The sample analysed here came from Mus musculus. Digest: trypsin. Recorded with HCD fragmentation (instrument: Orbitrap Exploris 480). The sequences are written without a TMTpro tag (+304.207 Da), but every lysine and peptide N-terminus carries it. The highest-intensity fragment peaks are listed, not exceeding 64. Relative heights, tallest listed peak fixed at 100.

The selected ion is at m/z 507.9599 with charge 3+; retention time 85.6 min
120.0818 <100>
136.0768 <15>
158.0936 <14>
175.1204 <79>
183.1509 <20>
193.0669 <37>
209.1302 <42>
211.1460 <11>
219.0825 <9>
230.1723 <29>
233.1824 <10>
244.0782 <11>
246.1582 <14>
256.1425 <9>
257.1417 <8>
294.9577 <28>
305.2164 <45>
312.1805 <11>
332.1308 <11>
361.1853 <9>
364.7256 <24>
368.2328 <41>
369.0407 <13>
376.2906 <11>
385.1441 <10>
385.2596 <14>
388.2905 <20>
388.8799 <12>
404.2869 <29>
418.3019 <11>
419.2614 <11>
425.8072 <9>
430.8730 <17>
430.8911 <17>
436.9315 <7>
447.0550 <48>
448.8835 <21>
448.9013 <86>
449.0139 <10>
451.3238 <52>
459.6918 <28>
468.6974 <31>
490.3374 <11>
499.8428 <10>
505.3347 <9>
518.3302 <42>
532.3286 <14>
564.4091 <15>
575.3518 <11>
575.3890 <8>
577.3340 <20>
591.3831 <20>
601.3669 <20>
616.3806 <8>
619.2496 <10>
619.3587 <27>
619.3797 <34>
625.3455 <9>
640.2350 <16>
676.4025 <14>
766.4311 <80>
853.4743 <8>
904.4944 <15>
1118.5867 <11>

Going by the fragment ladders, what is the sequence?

Precursor neutral mass is 1520.858 Da (m/z 507.9599, charge state 3+).

Series: y; read from: C-terminus; start: water plus a proton (19.018):
y1 175.1204: +156.1026 = R
y3 385.2596: +210.1392 = a gap consistent with L/I + P
y4 532.3286: +147.0690 = F
y5 619.3587: +87.0301 = S
y6 766.4311: +147.0724 = F
y ion 1118.5867: +352.1556 = a gap (residues unknown)
Final y -> MH+: 403.28 = V with the terminal +304.21

b series, read from the N-terminus, beginning at a proton (1.007):
b1 404.2869: +403.2796 = V with the terminal +304.21
b2 518.3302: +114.0433 = N
b3 619.3797: +101.0495 = T

Between the cleavages of b 619.3797 and y 766.4311, by the precursor mass: 137.06 = H

Sequence with mass gaps: VNTHFSF{210.1392}R.

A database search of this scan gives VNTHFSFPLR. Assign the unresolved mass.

210.1392 = PL (calculated 210.137)
Total: 1520.842 Da calculated, 1520.858 Da from the precursor.

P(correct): 99%
Identified fragments: 175.1204 y1+, 385.2596 y3+, 532.3286 y4+, 619.3587 y5+, 766.4311 y6+, 1118.5867 y9+, 404.2869 b1+, 518.3302 b2+, 619.3797 b3+, 158.0936 y1-NH3+, 368.2328 y3-NH3+, 601.3669 b3-H2O+, 376.2906 a1+, 490.3374 a2+, 591.3831 a3+, 120.0818 F immonium, 305.2164 cleaved tag